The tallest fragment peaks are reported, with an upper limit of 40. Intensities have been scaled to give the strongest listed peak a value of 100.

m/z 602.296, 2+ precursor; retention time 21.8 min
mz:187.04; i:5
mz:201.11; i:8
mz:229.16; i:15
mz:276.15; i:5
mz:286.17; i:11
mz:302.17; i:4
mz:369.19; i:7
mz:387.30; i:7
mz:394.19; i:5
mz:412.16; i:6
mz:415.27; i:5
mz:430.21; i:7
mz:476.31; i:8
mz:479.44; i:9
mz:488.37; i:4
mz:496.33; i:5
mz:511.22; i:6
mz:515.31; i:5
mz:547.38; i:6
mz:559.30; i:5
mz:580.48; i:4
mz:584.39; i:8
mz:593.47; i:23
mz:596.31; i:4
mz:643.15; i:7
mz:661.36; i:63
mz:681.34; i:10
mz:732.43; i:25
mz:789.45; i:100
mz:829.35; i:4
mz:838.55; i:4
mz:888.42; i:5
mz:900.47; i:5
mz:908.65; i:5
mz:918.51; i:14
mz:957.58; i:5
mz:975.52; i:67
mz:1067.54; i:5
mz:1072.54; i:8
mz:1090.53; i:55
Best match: LDGEGAGGATVEK
Confidence: confident, 99%
Next best: none found
Elemental formula: C49H82N14O21
Monoisotopic mass: 1202.5779 Da
Cleavages seen: 10 of 12
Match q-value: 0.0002
Precursor neutral mass: 1202.577 Da
Order not shown by the fragments: E12-K13
Peak annotations:
mz:187.04; i:5; assignment:unknown
mz:201.11; i:8; assignment:a2
mz:229.16; i:15; assignment:b2
mz:276.15; i:5; assignment:y2
mz:286.17; i:11; assignment:b3
mz:302.17; i:4; assignment:unknown
mz:369.19; i:7; assignment:unknown
mz:387.30; i:7; assignment:a4
mz:394.19; i:5; assignment:unknown
mz:412.16; i:6; assignment:unknown
mz:415.27; i:5; assignment:b4
mz:430.21; i:7; assignment:unknown
mz:476.31; i:8; assignment:y4
mz:479.44; i:9; assignment:y11-H2O++
mz:488.37; i:4; assignment:y11++
mz:496.33; i:5; assignment:unknown
mz:511.22; i:6; assignment:unknown
mz:515.31; i:5; assignment:a6
mz:547.38; i:6; assignment:y5
mz:559.30; i:5; assignment:unknown
mz:580.48; i:4; assignment:unknown
mz:584.39; i:8; assignment:unknown
mz:593.47; i:23; assignment:p-H2O++
mz:596.31; i:4; assignment:unknown
mz:643.15; i:7; assignment:unknown
mz:661.36; i:63; assignment:y7
mz:681.34; i:10; assignment:unknown
mz:732.43; i:25; assignment:y8
mz:789.45; i:100; assignment:y9
mz:829.35; i:4; assignment:b10
mz:838.55; i:4; assignment:unknown
mz:888.42; i:5; assignment:unknown
mz:900.47; i:5; assignment:unknown
mz:908.65; i:5; assignment:unknown
mz:918.51; i:14; assignment:y10
mz:957.58; i:5; assignment:y11-H2O
mz:975.52; i:67; assignment:y11
mz:1067.54; i:5; assignment:unknown
mz:1072.54; i:8; assignment:y12-H2O
mz:1090.53; i:55; assignment:y12

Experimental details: Conditions of this sample: run type: fraction series; organism: Candidatus Nanohaloarchaeum antarcticus with Halorubrum lacusprofundi (enrichment co-culture); material: cells (whole cell protein extract); extract: SDS-PAGE gel slice, in-gel trypsin digest; fraction: gel slice below 52 kDa. For digestion, trypsin was used. Recorded on Orbitrap Fusion Lumos. The fragment scans are low resolution (about ±0.5 m/z).